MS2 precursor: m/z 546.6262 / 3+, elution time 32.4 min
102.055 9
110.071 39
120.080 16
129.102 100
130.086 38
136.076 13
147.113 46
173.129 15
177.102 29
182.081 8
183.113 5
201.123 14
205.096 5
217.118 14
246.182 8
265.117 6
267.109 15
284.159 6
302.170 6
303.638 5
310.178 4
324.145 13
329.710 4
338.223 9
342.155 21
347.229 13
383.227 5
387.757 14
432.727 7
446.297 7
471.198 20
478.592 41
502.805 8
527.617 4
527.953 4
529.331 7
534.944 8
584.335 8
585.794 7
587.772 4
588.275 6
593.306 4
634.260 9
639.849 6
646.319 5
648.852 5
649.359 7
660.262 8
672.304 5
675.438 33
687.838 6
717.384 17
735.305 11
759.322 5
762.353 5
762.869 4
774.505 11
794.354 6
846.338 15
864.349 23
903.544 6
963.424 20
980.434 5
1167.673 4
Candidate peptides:
1. GFHEYTEVKTVTVK	0.90
Elemental formula: C75H116N18O23
Theoretical neutral mass: 1636.8461 Da
Precursor mass error: +6.5 ppm
Cleavages seen: 12 of 13
Species: Homo sapiens
Observed mass: 1636.857 Da
Fragment assignments:
102.055	Imm-E
110.071	Imm-H
120.080	Imm-F
129.102	y1-H2O
130.086	y1-NH3
136.076	Imm-Y
147.113	y1
173.129	TV-CO internal
177.102	a2
183.113	TV-H2O internal
201.123	TV internal
205.096	b2
246.182	y2
265.117	YT internal
267.109	HE internal
284.159	TVT-H2O internal
302.170	TVT internal
324.145	b3-H2O
329.710	y6-NH3^2+
338.223	y6^2+
342.155	b3
347.229	y3
387.757	y7^2+
446.297	y4
471.198	b4
478.592	y12^3+
502.805	y9^2+
527.617	y13^3+
527.953	y13^3+ isotope
529.331	y5-H2O
584.335	y10^2+
587.772	b10-H2O^2+
588.275	b10-NH3^2+
634.260	b5
639.849	y11-H2O^2+
646.319	b11^2+
648.852	y11^2+
649.359	y11^2+ isotope
675.438	y6
687.838	b12-H2O^2+
717.384	y12^2+
735.305	b6
774.505	y7
846.338	b7-H2O
864.349	b7
903.544	y8
963.424	b8
1167.673	y10

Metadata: Taxon: Homo sapiens. The fragmentation method was HCD.